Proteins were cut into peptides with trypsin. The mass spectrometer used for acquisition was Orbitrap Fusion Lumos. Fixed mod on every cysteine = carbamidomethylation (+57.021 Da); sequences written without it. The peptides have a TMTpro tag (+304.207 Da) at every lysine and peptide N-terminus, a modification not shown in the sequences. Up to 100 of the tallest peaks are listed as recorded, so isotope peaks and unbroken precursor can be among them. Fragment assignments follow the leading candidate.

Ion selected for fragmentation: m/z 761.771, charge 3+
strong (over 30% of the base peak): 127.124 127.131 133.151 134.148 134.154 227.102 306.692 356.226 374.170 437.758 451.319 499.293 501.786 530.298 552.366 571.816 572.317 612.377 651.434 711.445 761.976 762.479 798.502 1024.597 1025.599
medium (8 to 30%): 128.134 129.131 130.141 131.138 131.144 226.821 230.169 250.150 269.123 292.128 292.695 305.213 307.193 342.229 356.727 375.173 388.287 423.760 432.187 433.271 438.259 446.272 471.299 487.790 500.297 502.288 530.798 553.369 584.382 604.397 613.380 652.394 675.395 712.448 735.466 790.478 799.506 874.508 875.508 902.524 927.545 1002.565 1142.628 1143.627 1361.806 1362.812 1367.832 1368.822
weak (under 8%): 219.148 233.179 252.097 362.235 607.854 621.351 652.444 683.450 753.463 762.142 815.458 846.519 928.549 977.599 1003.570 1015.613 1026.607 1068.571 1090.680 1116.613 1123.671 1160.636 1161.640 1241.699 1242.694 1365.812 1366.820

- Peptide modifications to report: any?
  No modifications to list.

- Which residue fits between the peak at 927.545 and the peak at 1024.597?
  Delta = 97.052; match: proline (P) (residue mass 97.053).

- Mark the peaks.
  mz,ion
552.366,y2
1024.597,y6
711.445,b4
571.816,b8-H2O²⁺
499.293,b2
356.226,b4²⁺
572.317,b8-H2O²⁺ M+1
612.377,b3
451.319,y1
306.692,b3²⁺
1025.599,y6 M+1
651.434,y3
798.502,y4
501.786,b6²⁺
134.148,reporter ion
437.758,b5²⁺
133.151,reporter ion
127.131,reporter ion
374.170,internal PEF
227.102,internal PE
134.154,reporter ion
530.298,b7²⁺
127.124,reporter ion
874.508,b5
128.134,reporter ion
129.131,reporter ion
712.448,b4 M+1
356.727,b4²⁺ M+1
131.138,reporter ion
131.144,reporter ion
130.141,reporter ion
502.288,b6²⁺ M+1
250.150,b2²⁺
438.259,b5²⁺ M+1
553.369,y2 M+1
613.380,b3 M+1
292.128,internal YQ
530.798,b7²⁺ M+1
799.506,y4 M+1
584.382,a3
307.193,b3²⁺ M+1
500.297,b2 M+1
875.508,b5 M+1
1142.628,b8-H2O
305.213,whole tag
927.545,y5
1143.627,b8-H2O M+1
375.173,internal PEF M+1
471.299,a2
1002.565,b6
1160.636,b8
362.235,b1
1242.694,b9-H2O M+1
683.450,a4
1026.607,y6 M+2
928.549,y5 M+1
1241.699,b9-H2O
1161.640,b8 M+1
846.519,a5
1003.570,b6 M+1
621.351,b9-H2O²⁺
1123.671,y7

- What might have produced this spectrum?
  GHIVYQGTVPEFVTK
Match confidence: 99%
Probable second peptide in the scan: QIELNIGK, charge 2, m/z 761.98; its peaks: b3 675.395, y4 735.466, b5 902.524, y6 977.599, b6 1015.613, y7 1090.680